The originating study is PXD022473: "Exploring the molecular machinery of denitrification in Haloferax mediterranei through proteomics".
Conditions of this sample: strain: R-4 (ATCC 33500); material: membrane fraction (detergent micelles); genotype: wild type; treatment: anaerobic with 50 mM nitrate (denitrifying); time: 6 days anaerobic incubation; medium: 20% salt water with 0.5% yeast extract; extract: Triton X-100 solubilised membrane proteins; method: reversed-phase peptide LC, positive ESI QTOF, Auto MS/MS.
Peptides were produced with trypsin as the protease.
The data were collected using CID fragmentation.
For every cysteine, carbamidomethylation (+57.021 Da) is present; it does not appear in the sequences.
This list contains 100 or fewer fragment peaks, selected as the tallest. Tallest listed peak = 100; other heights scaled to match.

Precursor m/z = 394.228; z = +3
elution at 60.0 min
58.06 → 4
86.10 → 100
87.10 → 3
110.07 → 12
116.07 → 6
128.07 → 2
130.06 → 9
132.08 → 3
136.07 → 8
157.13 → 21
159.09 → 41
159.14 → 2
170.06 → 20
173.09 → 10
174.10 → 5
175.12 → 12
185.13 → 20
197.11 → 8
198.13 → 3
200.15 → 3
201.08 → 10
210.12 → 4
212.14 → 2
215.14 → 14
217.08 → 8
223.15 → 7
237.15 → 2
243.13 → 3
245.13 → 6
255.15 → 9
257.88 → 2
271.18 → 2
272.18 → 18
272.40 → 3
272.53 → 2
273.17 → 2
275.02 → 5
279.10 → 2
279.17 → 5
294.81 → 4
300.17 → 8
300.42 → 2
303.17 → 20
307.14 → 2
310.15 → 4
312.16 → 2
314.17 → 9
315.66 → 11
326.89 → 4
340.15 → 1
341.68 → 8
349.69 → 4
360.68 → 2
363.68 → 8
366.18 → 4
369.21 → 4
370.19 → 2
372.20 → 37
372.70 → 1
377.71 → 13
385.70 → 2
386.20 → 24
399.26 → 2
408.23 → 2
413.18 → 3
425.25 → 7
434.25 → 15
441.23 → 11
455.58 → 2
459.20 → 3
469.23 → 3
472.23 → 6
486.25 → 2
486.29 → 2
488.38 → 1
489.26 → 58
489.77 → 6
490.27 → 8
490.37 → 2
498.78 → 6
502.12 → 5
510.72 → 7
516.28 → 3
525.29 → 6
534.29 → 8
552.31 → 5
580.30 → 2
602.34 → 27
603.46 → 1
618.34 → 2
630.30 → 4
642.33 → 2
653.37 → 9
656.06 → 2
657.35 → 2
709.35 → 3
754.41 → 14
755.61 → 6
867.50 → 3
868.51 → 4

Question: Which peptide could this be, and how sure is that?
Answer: LAELTDLHIR (prob. 0.99)

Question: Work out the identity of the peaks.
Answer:
Imm-L/I 86.10
Imm-H 110.07
a2 157.13
y1 175.12
b2 185.13
y2-NH3 271.18
b3 314.17
y6++ 377.71
y3-NH3 408.23
y7-H2O++ 425.25
y7++ 434.25
ELTD internal 459.20
y8-H2O++ 489.77
y8-NH3++ 490.27
y8++ 498.78
y9-H2O++ 525.29
y9++ 534.29
y5 653.37
y6 754.41
y7 867.50

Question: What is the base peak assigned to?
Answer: The signal at m/z 86.10 is annotated Imm-L/I: the immonium ion of leucine or isoleucine.

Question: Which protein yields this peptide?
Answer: 4-alpha-glucanotransferase (malQ, M0J7K4), residues 495 to 504.